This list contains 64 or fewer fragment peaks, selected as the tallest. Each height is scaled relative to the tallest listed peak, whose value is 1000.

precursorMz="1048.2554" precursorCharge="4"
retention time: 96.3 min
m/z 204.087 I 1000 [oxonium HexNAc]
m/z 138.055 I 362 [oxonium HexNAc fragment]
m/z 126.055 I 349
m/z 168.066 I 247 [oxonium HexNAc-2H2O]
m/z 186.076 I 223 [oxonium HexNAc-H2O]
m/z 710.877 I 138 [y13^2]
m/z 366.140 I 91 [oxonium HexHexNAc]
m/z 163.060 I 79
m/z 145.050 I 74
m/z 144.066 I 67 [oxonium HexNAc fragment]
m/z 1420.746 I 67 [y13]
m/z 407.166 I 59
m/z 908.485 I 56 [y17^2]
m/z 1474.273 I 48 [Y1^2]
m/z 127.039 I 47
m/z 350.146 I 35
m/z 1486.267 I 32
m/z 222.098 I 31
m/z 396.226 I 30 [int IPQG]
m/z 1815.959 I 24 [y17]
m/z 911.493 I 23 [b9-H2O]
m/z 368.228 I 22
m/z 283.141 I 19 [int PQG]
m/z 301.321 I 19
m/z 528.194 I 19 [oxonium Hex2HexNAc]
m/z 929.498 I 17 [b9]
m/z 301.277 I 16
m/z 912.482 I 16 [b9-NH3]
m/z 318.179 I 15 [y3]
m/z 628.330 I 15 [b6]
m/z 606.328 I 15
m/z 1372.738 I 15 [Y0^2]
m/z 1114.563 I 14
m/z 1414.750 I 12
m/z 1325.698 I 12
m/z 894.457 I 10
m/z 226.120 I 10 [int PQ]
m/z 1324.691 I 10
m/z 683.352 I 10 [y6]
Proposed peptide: IADTNITSIPQGLPPSLTELHLDGNK carrying about 1445 Da of N-glycan of unsettled composition, taking the precursor as the M+1 isotope peak
Probability: 90%
Precursor neutral mass: 4188.992 Da

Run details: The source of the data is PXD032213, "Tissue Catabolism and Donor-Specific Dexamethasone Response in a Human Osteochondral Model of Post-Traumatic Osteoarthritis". Taxon: Homo sapiens. Sample details: material: articular cartilage; clinical group: normal (Collins grade 0-1); treatment: no treatment; time: 21 days culture; medium: low-glucose phenol red-free DMEM. The peptides come from proteins digested with trypsin. Run on Q Exactive HF-X, fragmented with HCD.